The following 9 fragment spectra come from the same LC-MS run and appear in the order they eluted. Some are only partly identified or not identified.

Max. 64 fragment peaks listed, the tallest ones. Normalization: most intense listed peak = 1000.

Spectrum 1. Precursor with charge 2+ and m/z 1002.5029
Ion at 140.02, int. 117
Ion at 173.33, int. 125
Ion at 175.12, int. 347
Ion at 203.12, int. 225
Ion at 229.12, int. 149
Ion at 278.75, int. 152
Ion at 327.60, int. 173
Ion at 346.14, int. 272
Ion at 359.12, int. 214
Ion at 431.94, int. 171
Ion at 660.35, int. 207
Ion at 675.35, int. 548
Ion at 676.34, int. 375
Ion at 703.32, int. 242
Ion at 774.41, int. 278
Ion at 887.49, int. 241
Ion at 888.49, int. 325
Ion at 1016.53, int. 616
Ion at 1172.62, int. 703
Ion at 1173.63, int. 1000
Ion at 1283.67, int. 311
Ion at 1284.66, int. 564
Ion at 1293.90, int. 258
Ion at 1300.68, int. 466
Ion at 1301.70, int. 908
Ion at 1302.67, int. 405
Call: MVDENIQGVELVGINTDR with an M+2 precursor (confidence 90%)
Molecular formula: C83H140N24O31S
Cleavages seen: 8 of 17
Organism: Anaerostipes caccae
Annotation: 175.12 [y1], 203.12 [a2], 229.12 [int VE], 346.14 [b3], 359.12 [int DEN], 675.35 [y6], 774.41 [y7], 887.49 [y8], 888.49 [y8 isotope], 1016.53 [y9], 1172.62 [y11], 1173.63 [y11 isotope], 1283.67 [y12-NH3], 1284.66 [y12-NH3 isotope], 1300.68 [y12]

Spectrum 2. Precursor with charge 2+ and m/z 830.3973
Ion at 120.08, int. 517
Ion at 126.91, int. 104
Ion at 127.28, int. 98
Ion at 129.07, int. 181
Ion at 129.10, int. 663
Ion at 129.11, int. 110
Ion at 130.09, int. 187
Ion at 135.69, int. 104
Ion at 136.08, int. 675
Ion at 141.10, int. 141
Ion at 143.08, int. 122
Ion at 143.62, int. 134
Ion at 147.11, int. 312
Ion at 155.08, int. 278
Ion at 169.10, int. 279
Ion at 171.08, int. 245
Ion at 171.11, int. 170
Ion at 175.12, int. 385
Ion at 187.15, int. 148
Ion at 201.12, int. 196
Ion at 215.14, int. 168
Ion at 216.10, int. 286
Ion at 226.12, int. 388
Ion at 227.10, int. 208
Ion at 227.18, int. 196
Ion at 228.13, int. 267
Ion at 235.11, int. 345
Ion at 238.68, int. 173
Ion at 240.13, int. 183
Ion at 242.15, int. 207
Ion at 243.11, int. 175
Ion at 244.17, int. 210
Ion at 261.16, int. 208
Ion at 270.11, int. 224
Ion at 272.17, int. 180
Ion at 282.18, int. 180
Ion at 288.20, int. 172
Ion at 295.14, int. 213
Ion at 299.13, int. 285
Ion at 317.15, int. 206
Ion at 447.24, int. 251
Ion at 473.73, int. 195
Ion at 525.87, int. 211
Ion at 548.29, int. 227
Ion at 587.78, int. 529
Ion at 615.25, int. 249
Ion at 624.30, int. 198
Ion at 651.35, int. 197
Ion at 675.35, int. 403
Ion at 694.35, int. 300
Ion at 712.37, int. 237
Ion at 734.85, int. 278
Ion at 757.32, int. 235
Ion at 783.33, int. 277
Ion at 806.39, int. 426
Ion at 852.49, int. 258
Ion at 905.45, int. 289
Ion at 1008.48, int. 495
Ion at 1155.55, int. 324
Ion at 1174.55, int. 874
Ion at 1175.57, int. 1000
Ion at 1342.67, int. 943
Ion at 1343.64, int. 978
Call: TSQPAPGDVMDLWNK with an M+1 precursor (confidence 99%)
Molecular formula: C72H111N19O24S
Cleavages seen: 8 of 14
Organism: Anaerostipes caccae
Annotation: 129.10 [y1-H2O], 130.09 [y1-NH3], 147.11 [y1], 171.08 [b2-H2O], 226.12 [int APG], 261.16 [y2], 270.11 [int PGD], 299.13 [b3-H2O], 317.15 [b3], 447.24 [y3], 587.78 [y10^2+], 615.25 [int PGDVMD], 675.35 [y5], 806.39 [y6], 905.45 [y7], 1174.55 [y10], 1175.57 [y10 isotope], 1342.67 [y12]

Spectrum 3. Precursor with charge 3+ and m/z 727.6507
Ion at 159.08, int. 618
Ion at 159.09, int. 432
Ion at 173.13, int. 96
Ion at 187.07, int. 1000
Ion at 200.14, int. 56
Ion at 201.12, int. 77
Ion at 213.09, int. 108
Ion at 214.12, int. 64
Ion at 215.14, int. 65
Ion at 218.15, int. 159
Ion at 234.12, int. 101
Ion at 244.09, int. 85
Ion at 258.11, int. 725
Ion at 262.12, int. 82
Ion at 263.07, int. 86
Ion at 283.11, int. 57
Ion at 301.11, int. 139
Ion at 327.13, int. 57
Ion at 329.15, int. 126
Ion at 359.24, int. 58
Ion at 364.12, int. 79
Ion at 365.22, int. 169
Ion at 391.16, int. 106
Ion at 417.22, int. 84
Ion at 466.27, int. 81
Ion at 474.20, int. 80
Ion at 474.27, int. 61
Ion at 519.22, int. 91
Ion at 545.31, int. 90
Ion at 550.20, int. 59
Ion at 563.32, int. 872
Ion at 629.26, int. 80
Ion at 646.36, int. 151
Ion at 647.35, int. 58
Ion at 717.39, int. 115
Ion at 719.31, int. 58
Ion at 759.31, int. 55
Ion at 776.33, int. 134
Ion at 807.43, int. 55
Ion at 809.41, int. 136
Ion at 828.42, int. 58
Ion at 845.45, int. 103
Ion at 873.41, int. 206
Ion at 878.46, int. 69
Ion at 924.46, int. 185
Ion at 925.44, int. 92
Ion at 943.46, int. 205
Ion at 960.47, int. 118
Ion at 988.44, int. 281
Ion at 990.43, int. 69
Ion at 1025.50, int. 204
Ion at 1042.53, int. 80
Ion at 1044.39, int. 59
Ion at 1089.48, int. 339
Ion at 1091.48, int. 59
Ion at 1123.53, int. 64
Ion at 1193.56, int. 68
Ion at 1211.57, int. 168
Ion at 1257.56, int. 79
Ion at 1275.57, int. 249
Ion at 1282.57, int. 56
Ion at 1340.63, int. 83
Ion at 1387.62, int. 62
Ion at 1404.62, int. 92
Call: DAAAGENFEWTDM[+15.9949]YPTFAK with an M+1 precursor (confidence 99%)
Molecular formula: C98H134N22O33S
Cleavages seen: 13 of 18
Organism: Anaerostipes caccae
Annotation: 159.08 [a2], 159.09 [imm W], 187.07 [b2], 200.14 [y2-H2O], 201.12 [y2-NH3], 214.12 [int AAA], 218.15 [y2], 234.12 [int NF-CO], 244.09 [int EN], 258.11 [b3], 262.12 [int NF], 263.07 [int DM[+15.9949]], 301.11 [int GEN], 329.15 [b4], 364.12 [int TDM[+15.9949]], 365.22 [y3], 391.16 [int ENF], 417.22 [int PTFA], 466.27 [y4], 545.31 [y5-H2O], 550.20 [int WTDM[+15.9949]], 563.32 [y5], 629.26 [b7], 776.33 [b8], 809.41 [y7-CH4SO], 873.41 [y7], 988.44 [y8], 1089.48 [y9], 1211.57 [y10-CH4SO], 1257.56 [y10-H2O], 1275.57 [y10], 1404.62 [y11]

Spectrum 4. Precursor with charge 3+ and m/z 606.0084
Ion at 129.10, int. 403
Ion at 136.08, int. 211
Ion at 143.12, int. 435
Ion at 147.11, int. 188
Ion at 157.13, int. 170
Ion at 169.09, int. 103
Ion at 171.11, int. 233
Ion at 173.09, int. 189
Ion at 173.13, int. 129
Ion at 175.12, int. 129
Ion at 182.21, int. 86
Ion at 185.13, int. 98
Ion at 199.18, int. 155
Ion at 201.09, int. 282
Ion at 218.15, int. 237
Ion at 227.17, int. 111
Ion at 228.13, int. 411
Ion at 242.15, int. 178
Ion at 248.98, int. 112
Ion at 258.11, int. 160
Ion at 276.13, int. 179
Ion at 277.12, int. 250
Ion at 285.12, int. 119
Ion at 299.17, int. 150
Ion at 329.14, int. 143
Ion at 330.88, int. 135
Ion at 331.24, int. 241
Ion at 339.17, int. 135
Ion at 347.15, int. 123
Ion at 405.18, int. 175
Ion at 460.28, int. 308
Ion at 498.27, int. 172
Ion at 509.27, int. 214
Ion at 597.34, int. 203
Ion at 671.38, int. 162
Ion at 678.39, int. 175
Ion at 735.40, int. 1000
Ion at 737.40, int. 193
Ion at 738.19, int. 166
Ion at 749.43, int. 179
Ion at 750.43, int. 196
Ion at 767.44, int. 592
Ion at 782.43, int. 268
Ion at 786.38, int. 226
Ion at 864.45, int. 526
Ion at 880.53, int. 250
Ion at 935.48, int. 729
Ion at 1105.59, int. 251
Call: IGVAAQGLGIAEGAFEIAK with an M+1 precursor (confidence 99%)
Molecular formula: C82H135N21O25
Cleavages seen: 12 of 18
Organism: Anaerostipes caccae
Annotation: 129.10 [y1-H2O], 143.12 [a2], 147.11 [y1], 157.13 [int IA-CO], 171.11 [b2], 173.09 [int AE-CO], 185.13 [int IA], 201.09 [int AE], 218.15 [y2], 228.13 [int GVA], 242.15 [int VAA], 258.11 [int AEG], 276.13 [int GAF], 277.12 [int FE], 299.17 [int QGL], 329.14 [int AEGA], 331.24 [y3], 405.18 [int EGAF], 460.28 [y4], 597.34 [b7], 678.39 [y6], 735.40 [y7], 749.43 [b9-H2O], 750.43 [b9-NH3], 767.44 [b9], 864.45 [y8], 880.53 [b10], 935.48 [y9], 1105.59 [y11]

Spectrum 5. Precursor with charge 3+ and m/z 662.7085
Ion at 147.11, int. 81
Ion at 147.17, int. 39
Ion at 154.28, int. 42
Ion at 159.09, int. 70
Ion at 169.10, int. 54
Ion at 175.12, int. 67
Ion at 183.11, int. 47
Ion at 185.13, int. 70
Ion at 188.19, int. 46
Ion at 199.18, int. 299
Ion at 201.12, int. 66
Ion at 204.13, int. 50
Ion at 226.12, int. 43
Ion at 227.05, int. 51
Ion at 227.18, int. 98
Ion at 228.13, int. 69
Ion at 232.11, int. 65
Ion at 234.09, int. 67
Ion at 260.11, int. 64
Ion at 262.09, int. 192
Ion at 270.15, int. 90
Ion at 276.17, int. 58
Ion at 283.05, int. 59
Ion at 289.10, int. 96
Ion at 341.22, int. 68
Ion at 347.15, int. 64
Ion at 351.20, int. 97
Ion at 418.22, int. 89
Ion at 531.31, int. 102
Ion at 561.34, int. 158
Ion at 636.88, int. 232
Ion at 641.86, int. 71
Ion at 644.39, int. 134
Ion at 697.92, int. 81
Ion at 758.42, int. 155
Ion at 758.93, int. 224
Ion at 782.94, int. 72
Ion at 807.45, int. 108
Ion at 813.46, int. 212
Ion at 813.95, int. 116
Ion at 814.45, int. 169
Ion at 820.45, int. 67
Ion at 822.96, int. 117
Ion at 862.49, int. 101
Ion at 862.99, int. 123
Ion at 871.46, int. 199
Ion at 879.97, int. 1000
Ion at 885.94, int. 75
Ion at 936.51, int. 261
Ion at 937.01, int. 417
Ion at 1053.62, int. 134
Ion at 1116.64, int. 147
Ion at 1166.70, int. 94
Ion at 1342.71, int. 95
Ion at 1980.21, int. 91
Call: ILNEQDRPIVYLLWGR with an M+1 precursor (confidence 99%)
Molecular formula: C92H145N25O24
Cleavages seen: 11 of 15
Organism: Anaerostipes caccae
Annotation: 159.09 [imm W], 175.12 [y1], 199.18 [a2], 227.18 [b2], 228.13 [int LN], 341.22 [b3], 418.22 [y3], 531.31 [y4], 636.88 [y10^2+], 644.39 [y5], 758.42 [y12^2+], 758.93 [y12^2+ isotope], 807.45 [y6], 813.95 [y13-H2O^2+], 814.45 [y13-NH3^2+], 822.96 [y13^2+], 871.46 [y14-NH3^2+], 879.97 [y14^2+], 936.51 [y15^2+], 937.01 [y15^2+ isotope], 1116.64 [y9]

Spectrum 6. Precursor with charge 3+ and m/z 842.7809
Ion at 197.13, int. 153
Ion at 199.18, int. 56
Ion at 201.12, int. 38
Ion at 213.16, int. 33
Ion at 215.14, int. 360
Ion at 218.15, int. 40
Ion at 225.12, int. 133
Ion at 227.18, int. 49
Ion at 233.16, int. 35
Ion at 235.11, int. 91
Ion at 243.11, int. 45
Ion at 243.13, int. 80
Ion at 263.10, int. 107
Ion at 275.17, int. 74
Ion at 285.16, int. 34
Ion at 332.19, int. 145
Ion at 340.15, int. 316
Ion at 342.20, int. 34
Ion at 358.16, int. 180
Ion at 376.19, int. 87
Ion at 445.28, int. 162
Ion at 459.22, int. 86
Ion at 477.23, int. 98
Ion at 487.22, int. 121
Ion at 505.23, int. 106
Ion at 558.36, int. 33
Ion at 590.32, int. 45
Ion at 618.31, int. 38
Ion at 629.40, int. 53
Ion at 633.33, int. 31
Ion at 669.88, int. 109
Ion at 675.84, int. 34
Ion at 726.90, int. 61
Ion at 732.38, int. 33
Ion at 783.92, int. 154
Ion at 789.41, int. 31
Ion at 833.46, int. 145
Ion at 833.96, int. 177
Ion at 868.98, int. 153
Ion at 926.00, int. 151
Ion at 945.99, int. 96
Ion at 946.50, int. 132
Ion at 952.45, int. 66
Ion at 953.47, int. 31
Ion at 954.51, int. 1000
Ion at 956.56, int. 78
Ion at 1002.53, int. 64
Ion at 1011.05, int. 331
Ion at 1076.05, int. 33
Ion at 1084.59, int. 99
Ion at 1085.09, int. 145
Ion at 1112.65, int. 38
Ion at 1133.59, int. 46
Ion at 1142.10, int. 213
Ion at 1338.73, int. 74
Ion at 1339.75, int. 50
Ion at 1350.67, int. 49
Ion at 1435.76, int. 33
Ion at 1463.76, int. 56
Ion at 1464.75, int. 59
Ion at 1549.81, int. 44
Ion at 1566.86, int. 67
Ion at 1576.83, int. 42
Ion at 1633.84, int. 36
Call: EIDFLGNAVNNPERPMVAILGGAK with an M+1 precursor (confidence 99%)
Molecular formula: C111H181N31O34S
Cleavages seen: 18 of 23
Organism: Anaerostipes caccae
Annotation: 199.18 [int IL-CO], 201.12 [y2-NH3], 215.14 [a2], 218.15 [y2], 225.12 [b2-H2O], 227.18 [int IL], 235.11 [int DF-CO], 243.11 [int GNA], 243.13 [b2], 263.10 [int DF], 275.17 [y3], 285.16 [int LGN], 332.19 [y4], 340.15 [b3-H2O], 358.16 [b3], 376.19 [int IDF], 445.28 [y5], 477.23 [a4], 487.22 [b4-H2O], 505.23 [b4], 558.36 [y6], 629.40 [y7], 669.88 [y13^2+], 726.90 [y14^2+], 783.92 [y15^2+], 833.46 [y16^2+], 833.96 [y16^2+ isotope], 868.98 [y17^2+], 926.00 [y18^2+], 945.99 [y19-NH3^2+], 946.50 [y19-NH3^2+ isotope], 954.51 [y19^2+], 956.56 [y10], 1002.53 [y20-NH3^2+], 1011.05 [y20^2+], 1084.59 [y21^2+], 1085.09 [y21^2+ isotope], 1112.65 [y11], 1133.59 [y22-NH3^2+], 1142.10 [y22^2+], 1435.76 [y14-NH3], 1549.81 [y15-NH3], 1566.86 [y15]

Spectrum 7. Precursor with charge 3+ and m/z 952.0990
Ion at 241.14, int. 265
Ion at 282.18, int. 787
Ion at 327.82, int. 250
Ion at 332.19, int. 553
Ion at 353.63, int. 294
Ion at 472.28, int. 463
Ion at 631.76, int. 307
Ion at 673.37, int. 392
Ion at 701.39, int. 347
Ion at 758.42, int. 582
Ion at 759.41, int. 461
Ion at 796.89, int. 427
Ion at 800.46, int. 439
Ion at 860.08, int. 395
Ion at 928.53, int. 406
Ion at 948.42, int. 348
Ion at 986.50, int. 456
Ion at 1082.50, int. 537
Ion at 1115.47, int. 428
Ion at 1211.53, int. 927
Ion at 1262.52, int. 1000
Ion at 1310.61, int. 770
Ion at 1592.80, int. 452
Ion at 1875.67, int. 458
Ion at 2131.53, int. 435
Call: EAC[+57.0215]NKYYDAFPAIVEDYMNQVNAK with an M+1 precursor (confidence 90%)
Molecular formula: C126H185N31O41S2
Cleavages seen: 7 of 23
Organism: Anaerostipes caccae
Annotation: 282.18 [int PAI], 332.19 [y3], 631.76 [b10^2+], 673.37 [y6], 1082.50 [y9], 1115.47 [b9], 1211.53 [y10], 1262.52 [b10], 1310.61 [y11]

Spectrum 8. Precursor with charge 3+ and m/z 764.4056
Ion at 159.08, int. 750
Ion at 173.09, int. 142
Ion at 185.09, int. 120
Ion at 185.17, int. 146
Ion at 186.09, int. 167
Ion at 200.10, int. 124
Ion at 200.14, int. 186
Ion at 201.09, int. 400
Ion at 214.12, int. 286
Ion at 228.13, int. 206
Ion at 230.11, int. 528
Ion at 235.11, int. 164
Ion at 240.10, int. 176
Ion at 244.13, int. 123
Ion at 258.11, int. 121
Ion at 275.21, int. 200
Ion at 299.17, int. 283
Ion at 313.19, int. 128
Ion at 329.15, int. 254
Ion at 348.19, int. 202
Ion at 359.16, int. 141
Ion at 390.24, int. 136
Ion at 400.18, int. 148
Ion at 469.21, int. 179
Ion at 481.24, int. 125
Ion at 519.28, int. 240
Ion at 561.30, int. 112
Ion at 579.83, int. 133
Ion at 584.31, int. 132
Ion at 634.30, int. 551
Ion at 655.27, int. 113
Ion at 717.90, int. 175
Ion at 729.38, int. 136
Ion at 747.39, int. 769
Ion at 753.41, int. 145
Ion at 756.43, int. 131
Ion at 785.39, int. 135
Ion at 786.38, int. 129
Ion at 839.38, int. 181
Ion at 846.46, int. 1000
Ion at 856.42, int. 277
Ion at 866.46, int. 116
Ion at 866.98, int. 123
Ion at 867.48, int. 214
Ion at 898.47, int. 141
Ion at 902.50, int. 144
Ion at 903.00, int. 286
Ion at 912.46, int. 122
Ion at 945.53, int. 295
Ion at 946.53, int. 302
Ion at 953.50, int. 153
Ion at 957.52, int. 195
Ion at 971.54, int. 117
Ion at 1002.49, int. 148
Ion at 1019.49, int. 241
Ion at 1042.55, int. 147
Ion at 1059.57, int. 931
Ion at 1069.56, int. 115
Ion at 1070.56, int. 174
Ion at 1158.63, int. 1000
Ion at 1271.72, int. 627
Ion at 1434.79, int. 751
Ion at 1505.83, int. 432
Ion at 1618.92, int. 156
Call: SAAEQANLAYIVNVVIDEDKK with an M+1 precursor (confidence 99%)
Molecular formula: C100H164N26O35
Cleavages seen: 18 of 20
Organism: Pseudoramibacter alactolyticus
Annotation: 159.08 [b2], 173.09 [int AE-CO], 186.09 [int AN], 200.10 [int QA], 200.14 [int NL-CO], 201.09 [int AE], 214.12 [int VN], 228.13 [int NL], 230.11 [b3], 235.11 [int AY], 240.10 [int EQ-H2O], 244.13 [int DK], 258.11 [int EQ], 275.21 [y2], 299.17 [int ANL], 313.19 [int VNV], 329.15 [int AEQ], 348.19 [int LAY], 359.16 [b4], 390.24 [y3], 400.18 [int AAEQ], 469.21 [b5-H2O], 519.28 [y4], 579.83 [y10^2+], 634.30 [y5], 655.27 [b7-NH3], 717.90 [y12^2+], 729.38 [y6-H2O], 747.39 [y6], 753.41 [y13^2+], 785.39 [b8], 839.38 [b9-NH3], 846.46 [y7], 856.42 [b9], 866.98 [y15^2+], 867.48 [y15^2+ isotope], 902.50 [y16^2+], 903.00 [y16^2+ isotope], 945.53 [y8], 946.53 [y8 isotope], 957.52 [y17-H2O^2+], 1019.49 [b10], 1042.55 [y9-NH3], 1059.57 [y9], 1158.63 [y10], 1271.72 [y11], 1434.79 [y12], 1505.83 [y13], 1618.92 [y14]

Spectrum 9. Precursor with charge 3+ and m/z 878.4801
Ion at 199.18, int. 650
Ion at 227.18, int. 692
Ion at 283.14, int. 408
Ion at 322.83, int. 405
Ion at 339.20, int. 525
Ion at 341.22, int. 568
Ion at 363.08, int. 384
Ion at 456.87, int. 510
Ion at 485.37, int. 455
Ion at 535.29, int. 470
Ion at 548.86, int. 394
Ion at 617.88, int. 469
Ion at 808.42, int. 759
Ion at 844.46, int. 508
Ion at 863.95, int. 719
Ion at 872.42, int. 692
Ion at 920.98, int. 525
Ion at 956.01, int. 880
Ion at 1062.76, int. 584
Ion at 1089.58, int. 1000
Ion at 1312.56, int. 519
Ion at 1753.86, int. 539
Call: LLNNPAVAIGQLTNELVHLAEM[+15.9949]AGK with an M+1 precursor (confidence 80%) or LLNNPAVAIGQLTNELVH[+15.9949]LAEMAGK with an M+1 precursor (confidence 10%)
The site of the modification is ambiguous.
Organism: Pseudoramibacter alactolyticus
Annotation (best match): 199.18 [a2], 227.18 [b2], 339.20 [int PAVA], 341.22 [b3], 535.29 [b5-NH3], 863.95 [y16^2+], 872.42 [y8], 956.01 [y18^2+], 1089.58 [y21^2+]

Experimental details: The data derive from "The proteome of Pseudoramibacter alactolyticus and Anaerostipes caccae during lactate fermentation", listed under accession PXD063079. Organisms in this study: Anaerostipes caccae and Pseudoramibacter alactolyticus. Sample conditions: material: cells; time: mid-exponential phase. The digesting enzyme was trypsin. Measured on Q Exactive (HCD).